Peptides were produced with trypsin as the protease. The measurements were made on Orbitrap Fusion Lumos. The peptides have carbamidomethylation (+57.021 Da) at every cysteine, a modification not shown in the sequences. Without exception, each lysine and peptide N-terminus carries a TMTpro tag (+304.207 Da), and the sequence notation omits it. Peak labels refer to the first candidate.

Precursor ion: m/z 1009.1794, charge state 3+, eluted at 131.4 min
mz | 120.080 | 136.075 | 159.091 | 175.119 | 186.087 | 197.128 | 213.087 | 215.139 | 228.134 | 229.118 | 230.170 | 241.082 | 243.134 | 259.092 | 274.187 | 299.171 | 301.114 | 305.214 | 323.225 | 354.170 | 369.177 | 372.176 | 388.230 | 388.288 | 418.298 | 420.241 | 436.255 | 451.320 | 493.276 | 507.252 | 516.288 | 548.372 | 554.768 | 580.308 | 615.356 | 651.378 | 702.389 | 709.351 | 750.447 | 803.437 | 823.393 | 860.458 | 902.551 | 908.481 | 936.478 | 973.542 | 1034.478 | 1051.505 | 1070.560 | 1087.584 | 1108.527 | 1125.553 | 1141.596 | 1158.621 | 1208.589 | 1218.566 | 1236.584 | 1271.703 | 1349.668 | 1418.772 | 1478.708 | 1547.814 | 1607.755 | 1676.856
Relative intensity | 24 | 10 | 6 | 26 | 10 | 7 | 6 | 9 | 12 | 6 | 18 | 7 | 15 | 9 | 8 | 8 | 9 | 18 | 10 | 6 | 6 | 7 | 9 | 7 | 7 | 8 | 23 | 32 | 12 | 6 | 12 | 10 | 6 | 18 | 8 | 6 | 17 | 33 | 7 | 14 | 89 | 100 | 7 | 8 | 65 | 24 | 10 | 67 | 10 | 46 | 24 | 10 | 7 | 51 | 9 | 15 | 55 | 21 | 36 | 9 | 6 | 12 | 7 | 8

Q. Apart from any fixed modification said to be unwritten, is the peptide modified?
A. Yes, the peptide carries deamidation on N7.

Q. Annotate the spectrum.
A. y1 at 175.119, y2 at 274.187, y3 at 388.230, y4 at 516.288, y5 at 615.356, y6 at 702.389, y7 at 803.437, y8 at 860.458, y9 at 973.542, y10 at 1087.584, y11 at 1158.621, y12 at 1271.703, y13 at 1418.772, y14 at 1547.814, y15 at 1676.856, b1 at 436.255, b2 at 493.276, b3 at 580.308, b4 at 709.351, b5 at 823.393, b6 at 936.478, b7 at 1051.505, b8 at 1108.527, b9 at 1236.584, b10 at 1349.668, b11 at 1478.708, b12 at 1607.755, y10-NH3 at 1070.560, y11-NH3 at 1141.596, b7-NH3 at 1034.478, b9-H2O at 1218.566, a6 at 908.481, a9 at 1208.589, internal GQ at 186.087, internal LE-CO at 215.139, internal NL at 228.134, internal LN[+0.9840] at 229.118, internal EE-H2O at 241.082, internal LE at 243.134, internal EE at 259.092, internal GQL at 299.171, internal N[+0.9840]GQ at 301.114, internal LEE at 372.176, imm(F) at 120.080, whole tag at 305.214

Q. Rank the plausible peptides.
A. MGSENLN[+0.9840]GQLEEFLANIGTSVQNVR 99%

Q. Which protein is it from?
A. DCC-interacting protein 13-alpha (Appl1, Q8K3H0), residues 213 to 237.

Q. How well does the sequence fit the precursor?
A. Computed m/z 1009.1788, giving +0.6 ppm error.

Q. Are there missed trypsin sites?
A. Count: 0.